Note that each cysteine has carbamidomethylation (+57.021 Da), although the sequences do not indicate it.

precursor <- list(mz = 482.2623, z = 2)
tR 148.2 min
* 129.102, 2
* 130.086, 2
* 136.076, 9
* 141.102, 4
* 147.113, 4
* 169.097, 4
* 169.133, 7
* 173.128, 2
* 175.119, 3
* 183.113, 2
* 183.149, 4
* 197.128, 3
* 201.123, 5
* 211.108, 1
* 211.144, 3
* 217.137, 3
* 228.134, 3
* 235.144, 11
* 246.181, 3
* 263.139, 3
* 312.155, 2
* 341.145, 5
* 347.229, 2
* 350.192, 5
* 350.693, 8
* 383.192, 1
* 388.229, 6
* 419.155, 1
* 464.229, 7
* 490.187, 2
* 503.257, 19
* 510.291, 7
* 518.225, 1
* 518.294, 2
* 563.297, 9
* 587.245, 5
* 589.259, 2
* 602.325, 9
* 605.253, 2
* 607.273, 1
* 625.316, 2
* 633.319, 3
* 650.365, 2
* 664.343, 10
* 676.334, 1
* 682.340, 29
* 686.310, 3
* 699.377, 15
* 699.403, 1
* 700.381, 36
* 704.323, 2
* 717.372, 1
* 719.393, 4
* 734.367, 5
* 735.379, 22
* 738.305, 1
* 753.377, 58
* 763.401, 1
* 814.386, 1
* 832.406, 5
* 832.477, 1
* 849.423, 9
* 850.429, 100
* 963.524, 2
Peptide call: LPAGDYTVK (99%)
Modified residues: none; Chemical formula: C44H70N10O14; Matched intensity: 51%; Cleavages seen: 8 of 8; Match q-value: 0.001; Order not fixed by the main ion series: none
Marked peaks: 850.429 y8; 753.377 y7; 682.340 y6; 136.076 immonium Y; 510.291 y4; 341.145 PAGD internal; 201.123 TV internal; 141.102 PA-CO internal; 147.113 y1; 169.097 PA internal; 183.149 a2; 211.144 b2; 246.181 y2; 130.086 y1-NH3; 605.253 PAGDYT internal; 129.102 y1-H2O; 173.128 TV-CO internal; 347.229 y3; 183.113 TV-H2O internal; 625.316 y5

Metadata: The specimen is from Schaalia odontolytica. Experimental condition: material: cell wall; medium: brain heart infusion (BHI) broth; time: 24 h growth; extract: mutanolysin-released cell wall proteins. Digest: trypsin. Source instrument: Orbitrap Fusion.